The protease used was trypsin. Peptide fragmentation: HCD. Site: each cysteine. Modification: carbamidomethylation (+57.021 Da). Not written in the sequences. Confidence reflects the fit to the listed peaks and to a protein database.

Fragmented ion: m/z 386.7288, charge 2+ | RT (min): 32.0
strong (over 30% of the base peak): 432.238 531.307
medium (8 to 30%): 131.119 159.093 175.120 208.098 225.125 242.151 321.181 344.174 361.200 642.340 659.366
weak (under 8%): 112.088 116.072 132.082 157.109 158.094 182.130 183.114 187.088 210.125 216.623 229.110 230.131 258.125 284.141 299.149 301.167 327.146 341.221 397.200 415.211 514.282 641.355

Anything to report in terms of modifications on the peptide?
None to report.

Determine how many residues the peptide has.
6 amino acid residues.

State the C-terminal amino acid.
Residue: arginine (R).

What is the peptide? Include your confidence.
LQVAWR
ID confidence: firm, 99%
Not ruled out: none

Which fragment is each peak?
[(112.088, "R-NH3 immonium"), (157.109, "y(1)-H2O"), (158.094, "y(1)-NH3"), (159.093, "W immonium"), (175.120, "y(1)"), (225.125, "b(2)-NH3"), (230.131, "internal AW-CO"), (242.151, "b(2)"), (258.125, "internal AW"), (341.221, "b(3)"), (344.174, "y(2)-NH3"), (361.200, "y(2)"), (415.211, "y(3)-NH3"), (432.238, "y(3)"), (514.282, "y(4)-NH3"), (531.307, "y(4)"), (642.340, "y(5)-NH3"), (659.366, "y(5)")]

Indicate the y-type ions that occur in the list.
y1, y2, y3, y4 and y5.

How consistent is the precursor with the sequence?
The computed m/z is 386.7269; the error is therefore +5.0 ppm.